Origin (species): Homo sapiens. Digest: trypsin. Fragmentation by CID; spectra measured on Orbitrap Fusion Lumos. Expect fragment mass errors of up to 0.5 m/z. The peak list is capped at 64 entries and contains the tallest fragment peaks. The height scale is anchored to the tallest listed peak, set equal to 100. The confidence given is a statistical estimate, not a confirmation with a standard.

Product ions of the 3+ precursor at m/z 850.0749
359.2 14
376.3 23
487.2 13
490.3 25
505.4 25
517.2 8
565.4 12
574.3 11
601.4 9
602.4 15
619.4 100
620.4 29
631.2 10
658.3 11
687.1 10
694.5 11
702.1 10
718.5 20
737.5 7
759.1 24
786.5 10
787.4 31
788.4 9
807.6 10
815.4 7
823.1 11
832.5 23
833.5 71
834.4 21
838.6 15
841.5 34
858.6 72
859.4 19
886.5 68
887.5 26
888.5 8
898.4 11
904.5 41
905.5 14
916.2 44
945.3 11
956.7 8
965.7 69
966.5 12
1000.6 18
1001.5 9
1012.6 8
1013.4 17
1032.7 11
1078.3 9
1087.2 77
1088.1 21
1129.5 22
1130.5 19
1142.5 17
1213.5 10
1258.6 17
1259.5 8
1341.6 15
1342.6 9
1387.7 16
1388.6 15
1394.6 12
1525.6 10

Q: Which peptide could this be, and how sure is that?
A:
* [+229.1629]-EMPAEVNEEEEQADVNEK[+229.1629] [99%]

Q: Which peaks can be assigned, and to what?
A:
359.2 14 b1
376.3 23 y1
487.2 13 unknown
490.3 25 b2
505.4 25 y2
517.2 8 unknown
565.4 12 unknown
574.3 11 unknown
601.4 9 y3-H2O
602.4 15 y3-NH3
619.4 100 y3
620.4 29 y3 M+1
631.2 10 unknown
658.3 11 b4
687.1 10 unknown
694.5 11 b10(2+)
702.1 10 unknown
718.5 20 y4
737.5 7 unknown
759.1 24 b11(2+)
786.5 10 unknown
787.4 31 b5
788.4 9 b5 M+1
807.6 10 unknown
815.4 7 y5-H2O
823.1 11 b12(2+) or y12-H2O(2+)
832.5 23 unknown
833.5 71 y5
834.4 21 y5 M+1
838.6 15 unknown
841.5 34 unknown
858.6 72 b13(2+)
859.4 19 unknown
886.5 68 b6
887.5 26 unknown
888.5 8 unknown
898.4 11 unknown
904.5 41 y6
905.5 14 y6 M+1
916.2 44 b14(2+)
945.3 11 unknown
956.7 8 b15-H2O(2+)
965.7 69 b15(2+)
966.5 12 unknown
1000.6 18 b7
1001.5 9 b7 M+1
1012.6 8 unknown
1013.4 17 b16-H2O(2+)
1032.7 11 y7
1078.3 9 unknown
1087.2 77 b17(2+)
1088.1 21 unknown
1129.5 22 b8
1130.5 19 b8 M+1
1142.5 17 unknown
1213.5 10 unknown
1258.6 17 b9
1259.5 8 b9 M+1
1341.6 15 unknown
1342.6 9 unknown
1387.7 16 b10
1388.6 15 b10 M+1
1394.6 12 unknown
1525.6 10 unknown